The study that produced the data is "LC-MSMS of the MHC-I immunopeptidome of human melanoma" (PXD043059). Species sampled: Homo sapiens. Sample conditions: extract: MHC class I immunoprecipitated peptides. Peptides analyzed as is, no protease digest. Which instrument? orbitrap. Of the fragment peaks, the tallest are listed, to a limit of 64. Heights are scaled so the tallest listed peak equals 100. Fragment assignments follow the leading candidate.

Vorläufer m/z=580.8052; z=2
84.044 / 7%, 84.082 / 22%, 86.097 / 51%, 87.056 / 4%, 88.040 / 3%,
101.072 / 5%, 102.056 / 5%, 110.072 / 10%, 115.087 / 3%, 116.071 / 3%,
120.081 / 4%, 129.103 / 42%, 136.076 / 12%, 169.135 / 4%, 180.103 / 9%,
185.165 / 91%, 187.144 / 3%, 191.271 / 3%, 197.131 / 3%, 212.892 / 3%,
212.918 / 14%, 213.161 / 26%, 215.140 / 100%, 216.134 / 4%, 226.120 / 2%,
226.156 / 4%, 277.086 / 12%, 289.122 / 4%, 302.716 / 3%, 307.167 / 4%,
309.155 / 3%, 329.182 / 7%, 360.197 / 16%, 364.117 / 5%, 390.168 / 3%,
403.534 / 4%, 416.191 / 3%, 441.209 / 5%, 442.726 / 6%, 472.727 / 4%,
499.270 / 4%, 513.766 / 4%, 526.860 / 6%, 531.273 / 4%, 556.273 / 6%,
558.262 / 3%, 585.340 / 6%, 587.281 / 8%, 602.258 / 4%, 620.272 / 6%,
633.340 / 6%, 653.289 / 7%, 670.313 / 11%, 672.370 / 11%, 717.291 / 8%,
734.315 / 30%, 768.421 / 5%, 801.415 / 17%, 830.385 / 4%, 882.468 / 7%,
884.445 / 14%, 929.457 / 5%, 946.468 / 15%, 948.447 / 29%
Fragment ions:
  215.140 y2
  329.182 y3
  585.340 y5
  672.370 y6
  801.415 y7
  948.447 y8
  531.273 y9²⁺
  213.161 b2
  360.197 b3
  946.468 b8
  197.131 y2-H2O
  884.445 y8-CH4SO
  499.270 y9-CH4SO²⁺
  558.262 b5-H2O
  882.468 b8-CH4SO
  185.165 a2
  216.134 int. SK
  277.086 int. M[+15.9949]E
  364.117 int. M[+15.9949]ES
  390.168 int. IM[+15.9949]E
  84.044 imm. E-H2O
  84.082 imm. K-NH3
  86.097 imm. L/I
  87.056 imm. N
  101.072 imm. Q
  102.056 imm. E
Rank 1: VIM[+15.9949]ESKQNPV, 99%
Modified residues: oxidation on M3 | Formula: C49H85N13O17S | Theoretical neutral mass: 1159.5907 Da | Explained intensity: 64% | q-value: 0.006 | Protein: Protein FAM177A1 (FAM177A1, Q8N128) | Residues: 200-209 | Species: Homo sapiens